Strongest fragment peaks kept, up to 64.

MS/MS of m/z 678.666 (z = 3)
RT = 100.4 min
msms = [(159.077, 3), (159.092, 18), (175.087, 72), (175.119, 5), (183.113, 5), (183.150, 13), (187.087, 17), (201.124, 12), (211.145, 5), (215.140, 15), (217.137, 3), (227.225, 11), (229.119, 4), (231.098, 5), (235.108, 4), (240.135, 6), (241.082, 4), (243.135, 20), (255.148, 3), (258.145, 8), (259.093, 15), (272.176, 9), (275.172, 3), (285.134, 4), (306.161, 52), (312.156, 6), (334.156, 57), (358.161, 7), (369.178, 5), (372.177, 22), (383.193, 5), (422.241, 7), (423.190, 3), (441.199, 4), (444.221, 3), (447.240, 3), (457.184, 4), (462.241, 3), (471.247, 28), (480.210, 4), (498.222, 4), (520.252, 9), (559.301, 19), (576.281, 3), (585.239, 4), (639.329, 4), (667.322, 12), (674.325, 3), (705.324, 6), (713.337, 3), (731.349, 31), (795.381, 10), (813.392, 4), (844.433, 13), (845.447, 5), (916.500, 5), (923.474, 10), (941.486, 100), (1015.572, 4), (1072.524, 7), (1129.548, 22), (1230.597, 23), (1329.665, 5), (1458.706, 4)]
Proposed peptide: FWIEEVTGMPIGDHFQK - almost certain
Chemical formula: C95H136N22O26S
Matched intensity: 75%
Bond coverage: 14 of 16
Source protein: Calponin (cnn3a, Q7T303)
Residues: 34-50
Observed mass: 2032.976 Da
Assignments: {"y(8)": 941.486, "b(2)": 334.156, "a(2)": 306.161, "y(6)": 731.349, "y(8)++": 471.247, "y(11)": 1230.597, "y(10)": 1129.548, "IEE internal": 372.177, "IE internal": 243.135, "y(4)": 559.301, "immonium W": 159.092, "EE internal": 259.093, "IE-CO internal": 215.140, "y(7)": 844.433, "PI-CO internal": 183.150, "PIGDHF internal": 667.322, "VT internal": 201.124, "y(8)-H2O": 923.474, "PIGDH internal": 520.252, "y(2)-NH3": 258.145, "EEV internal": 358.161, "y(9)": 1072.524, "y(3)": 422.241, "b(5)": 705.324, "EE-CO internal": 231.098, "PIGD internal": 383.193, "PI internal": 211.145, "y(12)": 1329.665, "VT-H2O internal": 183.113, "EV internal": 229.119, "y(13)": 1458.706, "EE-H2O internal": 241.082, "HF internal": 285.134, "GDHF internal": 457.184, "y(2)": 275.172, "b(4)": 576.281, "y(5)": 674.325, "b(3)": 447.240, "TG internal": 159.077, "y(8)-H2O++": 462.241, "y(6)-H2O": 713.337}

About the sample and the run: Derived from Danio rerio. For digestion, trypsin was used. Ion dissociation was performed by HCD.